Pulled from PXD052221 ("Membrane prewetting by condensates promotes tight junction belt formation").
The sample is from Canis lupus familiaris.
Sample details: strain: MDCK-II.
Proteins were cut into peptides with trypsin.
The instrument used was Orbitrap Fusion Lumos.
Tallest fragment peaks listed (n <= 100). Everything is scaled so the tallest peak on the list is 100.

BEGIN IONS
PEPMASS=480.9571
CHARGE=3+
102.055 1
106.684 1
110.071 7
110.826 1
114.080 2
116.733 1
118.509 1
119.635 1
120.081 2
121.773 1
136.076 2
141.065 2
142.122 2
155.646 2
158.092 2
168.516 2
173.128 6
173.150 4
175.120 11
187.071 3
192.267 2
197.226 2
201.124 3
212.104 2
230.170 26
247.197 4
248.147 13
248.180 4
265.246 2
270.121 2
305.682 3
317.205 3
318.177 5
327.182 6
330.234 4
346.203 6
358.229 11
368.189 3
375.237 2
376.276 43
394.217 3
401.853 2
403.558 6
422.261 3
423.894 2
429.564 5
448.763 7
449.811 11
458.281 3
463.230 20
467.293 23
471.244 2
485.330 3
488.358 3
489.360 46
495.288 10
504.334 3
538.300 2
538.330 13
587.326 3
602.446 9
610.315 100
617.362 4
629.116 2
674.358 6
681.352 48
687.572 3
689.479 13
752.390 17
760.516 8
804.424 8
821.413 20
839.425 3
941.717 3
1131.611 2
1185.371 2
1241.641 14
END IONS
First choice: [+229.1629]-QHDAASLLK[+229.1629]
Confidence in the match: secure
PTMs: a TMT 6/10/11-plex tag on the N-terminus and a TMT 6/10/11-plex tag on K9 | Chemical formula: C58[13C]8H111N15[15N]2O18 | Calculated mass: 1439.8502 Da | Mass error: -0.5 ppm | Intensity explained: 65% | Bond coverage: 8 of 8 | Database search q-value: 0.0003 | Protein's organism: Canis lupus
Ions assigned: 110.071 H immonium; 173.128 internal SL-CO; 187.071 internal DA; 201.124 internal SL; 230.170 cleaved tag; 248.147 b2^2+; 330.234 a1; 358.229 b1; 368.189 b5-NH3^2+; 376.276 y1; 467.293 a2; 489.360 y2; 495.288 b2; 602.446 y3; 610.315 b3; 681.352 b4; 689.479 y4; 752.390 b5; 760.516 y5; 821.413 b6-H2O; 839.425 b6